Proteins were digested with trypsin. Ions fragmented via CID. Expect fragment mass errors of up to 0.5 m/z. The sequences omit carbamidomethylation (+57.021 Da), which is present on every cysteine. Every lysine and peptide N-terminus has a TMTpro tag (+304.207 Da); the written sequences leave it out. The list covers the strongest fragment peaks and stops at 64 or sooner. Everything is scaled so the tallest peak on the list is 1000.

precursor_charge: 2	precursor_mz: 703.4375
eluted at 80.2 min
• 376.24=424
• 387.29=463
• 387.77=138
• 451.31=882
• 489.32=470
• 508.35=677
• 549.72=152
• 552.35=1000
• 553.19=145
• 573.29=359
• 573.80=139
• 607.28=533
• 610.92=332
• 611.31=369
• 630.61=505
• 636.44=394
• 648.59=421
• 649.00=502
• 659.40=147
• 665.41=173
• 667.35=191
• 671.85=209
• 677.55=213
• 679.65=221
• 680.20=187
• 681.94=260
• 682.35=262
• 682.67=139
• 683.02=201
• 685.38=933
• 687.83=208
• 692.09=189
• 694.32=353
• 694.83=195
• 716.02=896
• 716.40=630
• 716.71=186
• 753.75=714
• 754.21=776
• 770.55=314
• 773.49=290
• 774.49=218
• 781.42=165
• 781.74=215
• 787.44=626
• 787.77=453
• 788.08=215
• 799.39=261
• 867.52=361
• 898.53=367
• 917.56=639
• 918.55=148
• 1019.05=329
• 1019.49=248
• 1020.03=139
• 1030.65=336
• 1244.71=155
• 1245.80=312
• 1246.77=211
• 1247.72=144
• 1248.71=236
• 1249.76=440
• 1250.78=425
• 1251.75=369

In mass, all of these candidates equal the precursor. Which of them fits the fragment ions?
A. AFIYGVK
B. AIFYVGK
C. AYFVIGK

Candidate B. Matched b and y ion counts: 7 for A, 11 for B and 6 for C.

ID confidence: 99%
Peak assignments: 376.24 = b1, 451.31 = y1, 489.32 = b2, 508.35 = y2, 607.28 = y3, 636.44 = b3, 694.32 = prec-H2O++, 770.55 = y4, 781.42 = b4-H2O, 799.39 = b4, 898.53 = b5, 917.56 = y5, 918.55 = y5 isotope, 1030.65 = y6